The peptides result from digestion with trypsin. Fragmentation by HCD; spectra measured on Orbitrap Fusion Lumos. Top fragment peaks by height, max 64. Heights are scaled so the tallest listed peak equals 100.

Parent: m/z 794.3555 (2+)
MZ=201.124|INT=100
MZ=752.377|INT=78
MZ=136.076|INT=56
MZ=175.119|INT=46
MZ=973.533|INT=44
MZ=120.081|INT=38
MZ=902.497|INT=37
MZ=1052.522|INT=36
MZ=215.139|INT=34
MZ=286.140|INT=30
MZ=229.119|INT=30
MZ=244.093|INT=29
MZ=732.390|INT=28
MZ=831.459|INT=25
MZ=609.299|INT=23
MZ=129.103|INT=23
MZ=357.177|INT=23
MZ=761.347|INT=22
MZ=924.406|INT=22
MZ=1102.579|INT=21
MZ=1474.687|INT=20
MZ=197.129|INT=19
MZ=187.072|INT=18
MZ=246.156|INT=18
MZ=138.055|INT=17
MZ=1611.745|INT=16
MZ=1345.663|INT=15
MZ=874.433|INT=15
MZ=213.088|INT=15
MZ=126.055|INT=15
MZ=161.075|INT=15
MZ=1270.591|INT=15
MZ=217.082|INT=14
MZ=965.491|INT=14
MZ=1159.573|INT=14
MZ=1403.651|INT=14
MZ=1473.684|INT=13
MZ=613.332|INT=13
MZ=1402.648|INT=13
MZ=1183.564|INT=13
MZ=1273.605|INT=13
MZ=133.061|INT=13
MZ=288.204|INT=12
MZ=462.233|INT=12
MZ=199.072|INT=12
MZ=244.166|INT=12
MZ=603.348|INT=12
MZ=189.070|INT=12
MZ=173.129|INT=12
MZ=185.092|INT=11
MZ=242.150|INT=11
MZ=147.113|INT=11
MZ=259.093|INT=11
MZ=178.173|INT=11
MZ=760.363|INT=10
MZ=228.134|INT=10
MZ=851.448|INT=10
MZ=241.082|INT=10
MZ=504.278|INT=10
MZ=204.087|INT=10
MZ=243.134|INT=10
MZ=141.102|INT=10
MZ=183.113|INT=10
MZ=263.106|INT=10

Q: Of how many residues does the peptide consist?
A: 14 amino acid residues.

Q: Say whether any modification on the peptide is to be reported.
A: Nope.

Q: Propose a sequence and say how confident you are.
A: {"GMESMSNVPYVMSR": "99%"}

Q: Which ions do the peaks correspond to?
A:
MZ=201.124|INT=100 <?>
MZ=752.377|INT=78 <y6>
MZ=136.076|INT=56 <immonium Y>
MZ=175.119|INT=46 <y1>
MZ=973.533|INT=44 <?>
MZ=120.081|INT=38 <?>
MZ=902.497|INT=37 <?>
MZ=1052.522|INT=36 <y9>
MZ=215.139|INT=34 <?>
MZ=286.140|INT=30 <?>
MZ=229.119|INT=30 <?>
MZ=244.093|INT=29 <?>
MZ=732.390|INT=28 <?>
MZ=831.459|INT=25 <?>
MZ=609.299|INT=23 <?>
MZ=129.103|INT=23 <?>
MZ=357.177|INT=23 <?>
MZ=761.347|INT=22 <?>
MZ=924.406|INT=22 <?>
MZ=1102.579|INT=21 <?>
MZ=1474.687|INT=20 <?>
MZ=197.129|INT=19 <?>
MZ=187.072|INT=18 <?>
MZ=246.156|INT=18 <?>
MZ=138.055|INT=17 <?>
MZ=1611.745|INT=16 <?>
MZ=1345.663|INT=15 <?>
MZ=874.433|INT=15 <?>
MZ=213.088|INT=15 <?>
MZ=126.055|INT=15 <?>
MZ=161.075|INT=15 <a2>
MZ=1270.591|INT=15 <y11>
MZ=217.082|INT=14 <?>
MZ=965.491|INT=14 <y8>
MZ=1159.573|INT=14 <?>
MZ=1403.651|INT=14 <?>
MZ=1473.684|INT=13 <?>
MZ=613.332|INT=13 <?>
MZ=1402.648|INT=13 <?>
MZ=1183.564|INT=13 <y10>
MZ=1273.605|INT=13 <?>
MZ=133.061|INT=13 <?>
MZ=288.204|INT=12 <?>
MZ=462.233|INT=12 <?>
MZ=199.072|INT=12 <?>
MZ=244.166|INT=12 <?>
MZ=603.348|INT=12 <?>
MZ=189.070|INT=12 <b2>
MZ=173.129|INT=12 <?>
MZ=185.092|INT=11 <?>
MZ=242.150|INT=11 <?>
MZ=147.113|INT=11 <?>
MZ=259.093|INT=11 <?>
MZ=178.173|INT=11 <?>
MZ=760.363|INT=10 <?>
MZ=228.134|INT=10 <?>
MZ=851.448|INT=10 <y7>
MZ=241.082|INT=10 <?>
MZ=504.278|INT=10 <?>
MZ=204.087|INT=10 <?>
MZ=243.134|INT=10 <?>
MZ=141.102|INT=10 <?>
MZ=183.113|INT=10 <?>
MZ=263.106|INT=10 <?>

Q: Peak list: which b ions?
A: b2.

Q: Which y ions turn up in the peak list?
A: y1, y6, y7, y8, y9, y10 and y11.

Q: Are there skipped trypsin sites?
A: No missed sites.

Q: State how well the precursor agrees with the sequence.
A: The calculated m/z comes out at 794.3518, for an error of +4.6 ppm.